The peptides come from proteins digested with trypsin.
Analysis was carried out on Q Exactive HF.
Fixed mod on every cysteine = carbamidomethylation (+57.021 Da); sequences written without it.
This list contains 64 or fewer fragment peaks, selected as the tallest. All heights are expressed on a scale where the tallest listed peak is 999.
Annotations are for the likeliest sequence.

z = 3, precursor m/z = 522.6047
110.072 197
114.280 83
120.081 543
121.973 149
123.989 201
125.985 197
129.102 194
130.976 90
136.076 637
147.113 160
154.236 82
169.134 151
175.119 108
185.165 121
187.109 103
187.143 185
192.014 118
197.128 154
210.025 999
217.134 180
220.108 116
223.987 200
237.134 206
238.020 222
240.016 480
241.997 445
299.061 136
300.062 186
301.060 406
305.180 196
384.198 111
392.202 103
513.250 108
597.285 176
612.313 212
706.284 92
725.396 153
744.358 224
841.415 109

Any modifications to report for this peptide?
No.

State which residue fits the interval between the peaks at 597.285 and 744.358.
Difference 147.073, in line with phenylalanine (F) (residue mass 147.068).

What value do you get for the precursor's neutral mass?
1564.792 Da. Working: subtract the proton mass 1.00728 from the m/z, then multiply by 3.

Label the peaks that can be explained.
147.113 [y1+] | 305.180 [y3+] | 597.285 [y5+] | 744.358 [y6+] | 841.415 [y7+] | 237.134 [b2+] | 384.198 [b3+] | 612.313 [b5+] | 725.396 [b6+] | 129.102 [y1-H2O+] | 187.109 [y2-NH3+] | 110.072 [imm(H)] | 120.081 [imm(F)] | 136.076 [imm(Y)]

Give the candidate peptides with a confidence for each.
VHFLDLPFYETGK (99%)

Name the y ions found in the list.
y1, y3, y5, y6 and y7.

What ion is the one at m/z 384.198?
At m/z 384.198 the ion is b3+, which denotes the first 3 residues (VHF), charge 1+.

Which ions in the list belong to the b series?
b2, b3, b5 and b6.

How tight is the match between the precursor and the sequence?
By calculation the m/z is 522.6048, which means an error of -0.2 ppm.